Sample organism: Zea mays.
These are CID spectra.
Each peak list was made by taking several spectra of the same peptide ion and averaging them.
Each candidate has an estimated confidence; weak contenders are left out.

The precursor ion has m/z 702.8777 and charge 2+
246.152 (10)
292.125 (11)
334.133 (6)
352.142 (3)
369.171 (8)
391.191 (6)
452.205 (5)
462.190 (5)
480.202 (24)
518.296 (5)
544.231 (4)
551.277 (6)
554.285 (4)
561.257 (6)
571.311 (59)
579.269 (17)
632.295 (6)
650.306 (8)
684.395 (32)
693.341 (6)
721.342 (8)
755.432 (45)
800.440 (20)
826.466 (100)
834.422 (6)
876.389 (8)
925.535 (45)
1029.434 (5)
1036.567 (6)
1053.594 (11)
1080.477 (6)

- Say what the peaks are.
  246.152 -> y2+ +AR | 571.311 -> y5+ +PLN[Deamidated] | 684.395 -> y6+ +L | 755.432 -> y7+ +A | 826.466 -> y8+ +A | 925.535 -> y9+ +V | 1053.594 -> y10+ +Q | 352.142 -> b3+ +STY | 480.202 -> b4+ +Q | 579.269 -> b5+ +V | 650.306 -> b6+ +A | 721.342 -> b7+ +A | 834.422 -> b8+ +L | 554.285 -> y5-NH3+ | 1036.567 -> y10-NH3+ | 334.133 -> b3-H2O+ | 462.190 -> b4-H2O+ | 561.257 -> b5-H2O+ | 632.295 -> b6-H2O+ | 452.205 -> a4+ | 551.277 -> a5+ | 693.341 -> a7+ | 292.125 -> int(YQ) | 391.191 -> int(YQV)

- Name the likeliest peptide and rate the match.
  - STYQVAALPLN[Deamidated]AR (99%)

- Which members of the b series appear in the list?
  b3, b4, b5, b6, b7 and b8.